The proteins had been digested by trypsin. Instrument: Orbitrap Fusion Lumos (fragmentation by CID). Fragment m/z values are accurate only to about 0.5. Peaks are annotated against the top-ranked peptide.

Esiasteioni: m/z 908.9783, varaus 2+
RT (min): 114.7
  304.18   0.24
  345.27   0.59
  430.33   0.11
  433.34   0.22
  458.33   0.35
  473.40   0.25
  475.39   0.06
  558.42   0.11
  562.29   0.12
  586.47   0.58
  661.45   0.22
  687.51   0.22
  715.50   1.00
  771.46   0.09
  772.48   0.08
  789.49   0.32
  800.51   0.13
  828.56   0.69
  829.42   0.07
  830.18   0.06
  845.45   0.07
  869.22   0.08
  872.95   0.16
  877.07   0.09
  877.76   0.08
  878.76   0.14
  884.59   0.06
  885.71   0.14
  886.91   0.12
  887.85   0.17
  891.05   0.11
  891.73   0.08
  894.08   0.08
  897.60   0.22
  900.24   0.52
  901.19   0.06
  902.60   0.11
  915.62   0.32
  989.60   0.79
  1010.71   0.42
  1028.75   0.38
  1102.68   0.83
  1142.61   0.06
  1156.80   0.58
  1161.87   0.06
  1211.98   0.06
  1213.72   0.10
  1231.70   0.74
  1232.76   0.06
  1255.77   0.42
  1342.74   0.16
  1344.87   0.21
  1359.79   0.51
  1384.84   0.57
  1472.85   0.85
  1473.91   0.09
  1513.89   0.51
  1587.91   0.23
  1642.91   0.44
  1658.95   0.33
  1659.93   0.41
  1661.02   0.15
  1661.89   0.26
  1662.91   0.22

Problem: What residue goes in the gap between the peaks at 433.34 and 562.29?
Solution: The gap amounts to 128.95; the matching residue is glutamate (E) at residue mass 129.04.

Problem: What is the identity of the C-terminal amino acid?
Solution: R (arginine).

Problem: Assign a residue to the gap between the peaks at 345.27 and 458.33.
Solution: The spacing comes out at 113.06. That corresponds to leucine or isoleucine (L/I), residue mass 113.08.

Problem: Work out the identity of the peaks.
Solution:
- y2, 304.18
- b1, 345.27
- a2, 430.33
- y3, 433.34
- b2, 458.33
- a3, 558.42
- y4, 562.29
- b3, 586.47
- y5, 661.45
- a4, 687.51
- b4, 715.50
- y6-H2O, 771.46
- y6, 789.49
- a5, 800.51
- b5, 828.56
- b5 isotope, 829.42
- y7-H2O, 884.59
- b6-H2O, 897.60
- precursor-H2O++, 900.24
- y7, 902.60
- b6, 915.62
- y8, 989.60
- b7-H2O, 1010.71
- b7, 1028.75
- y9, 1102.68
- b8, 1156.80
- y10-H2O, 1213.72
- y10, 1231.70
- y10 isotope, 1232.76
- b9, 1255.77
- y11-NH3, 1342.74
- y11, 1359.79
- b10, 1384.84
- y12, 1472.85
- y12 isotope, 1473.91
- b11, 1513.89
- b12, 1642.91

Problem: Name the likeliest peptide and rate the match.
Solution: [+229.1629]-DLQELSIQVEEER
Chance of being right: 99%

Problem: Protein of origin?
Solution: Zinc finger matrin-type protein 5 (ZMAT5, Q9UDW3), residues 81 to 93.

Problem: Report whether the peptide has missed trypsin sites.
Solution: None were missed.

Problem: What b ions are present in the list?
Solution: b1, b2, b3, b4, b5, b6, b7, b8, b9, b10, b11 and b12.